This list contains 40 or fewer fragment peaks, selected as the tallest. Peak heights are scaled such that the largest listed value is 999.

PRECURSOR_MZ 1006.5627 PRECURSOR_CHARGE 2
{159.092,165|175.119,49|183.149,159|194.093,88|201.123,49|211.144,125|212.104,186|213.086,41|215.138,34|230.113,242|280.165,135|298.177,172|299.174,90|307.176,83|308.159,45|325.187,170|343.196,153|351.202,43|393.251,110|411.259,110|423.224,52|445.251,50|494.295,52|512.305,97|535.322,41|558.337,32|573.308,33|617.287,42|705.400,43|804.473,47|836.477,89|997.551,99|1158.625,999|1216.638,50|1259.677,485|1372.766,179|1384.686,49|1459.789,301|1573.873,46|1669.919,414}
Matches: {"QTLPLSLTPAGEVFLAQAR": 0.99}
PTMs: none
Theoretical neutral mass: 2011.1102 Da
Explained intensity: 84%
From protein: Transcriptional regulator, LysR family (SPO3779, Q5LLY6)
Position in protein: 51-69
Species: Ruegeria pomeroyi
Neutral mass: 2011.111 Da
Residues whose order the peaks leave open: Q1-T2, P4-L5, P9-E12, A16-A18
What each peak is: 175.119 -> y(1) +R, 445.251 -> y(4) +AQA, 558.337 -> y(5) +L, 705.400 -> y(6) +F, 804.473 -> y(7) +V, 1158.625 -> y(11), 1259.677 -> y(12) +T, 1372.766 -> y(13) +L, 1459.789 -> y(14) +S, 1669.919 -> y(16) +PL, 230.113 -> b(2) +QT, 343.196 -> b(3) +L, 212.104 -> b(2)-18, 213.086 -> b(2)-17, 325.187 -> b(3)-18, 423.224 -> b(4)-17, 535.322 -> b(5)-18, 836.477 -> b(8)-18, 997.551 -> prec-18^2+, 183.149 -> LP-28 internal, 201.123 -> LS internal, 211.144 -> LP internal, 215.138 -> TL internal, 280.165 -> PLS-18 internal, 298.177 -> PLS internal, 411.259 -> LPLS internal, 512.305 -> PLSLT internal

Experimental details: Species in the dataset: Alteromonas macleodii and Ruegeria pomeroyi DSS-3. The sample: strain: DSS-3; material: cells; medium: acetate. The digestion used trypsin. Run on Orbitrap Fusion.